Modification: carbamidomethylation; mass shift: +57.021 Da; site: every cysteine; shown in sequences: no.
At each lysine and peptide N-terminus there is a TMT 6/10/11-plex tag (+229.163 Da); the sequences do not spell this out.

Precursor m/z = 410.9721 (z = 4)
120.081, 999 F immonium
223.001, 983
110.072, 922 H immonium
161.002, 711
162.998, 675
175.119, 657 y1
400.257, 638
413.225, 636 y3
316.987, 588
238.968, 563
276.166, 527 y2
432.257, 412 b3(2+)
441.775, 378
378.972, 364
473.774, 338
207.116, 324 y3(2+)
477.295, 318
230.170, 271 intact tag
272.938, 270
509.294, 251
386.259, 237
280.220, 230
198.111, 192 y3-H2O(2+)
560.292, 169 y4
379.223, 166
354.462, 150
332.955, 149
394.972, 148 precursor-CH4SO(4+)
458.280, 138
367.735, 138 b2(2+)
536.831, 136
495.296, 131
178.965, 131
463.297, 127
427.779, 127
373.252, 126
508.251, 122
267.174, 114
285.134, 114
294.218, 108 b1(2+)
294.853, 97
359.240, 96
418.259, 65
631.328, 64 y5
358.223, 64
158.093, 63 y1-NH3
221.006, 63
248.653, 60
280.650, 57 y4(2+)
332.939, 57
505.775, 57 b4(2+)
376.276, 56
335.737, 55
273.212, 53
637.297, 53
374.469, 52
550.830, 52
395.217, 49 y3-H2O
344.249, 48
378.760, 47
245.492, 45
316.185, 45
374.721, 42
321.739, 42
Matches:
1. KM[+15.9949]EM[+15.9949]AFHTR (very strong, 99%)
Monoisotopic mass: 1639.8580 Da
Matched intensity: 38%
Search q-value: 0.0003
From protein: Neurolysin, mitochondrial (Nln, P42676)
Position in protein: 263-271
Taxon: Rattus norvegicus
Order not fixed by the main ion series: none

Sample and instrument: Sample origin: Rattus norvegicus. Heated tissue or blood lysates processed with modified SP3, trypsin digestion, TMT10 labelling; shotgun LC-MS/MS on Q Exactive and Orbitrap Fusion Lumos. For digestion, trypsin was used. Peptide fragmentation: HCD.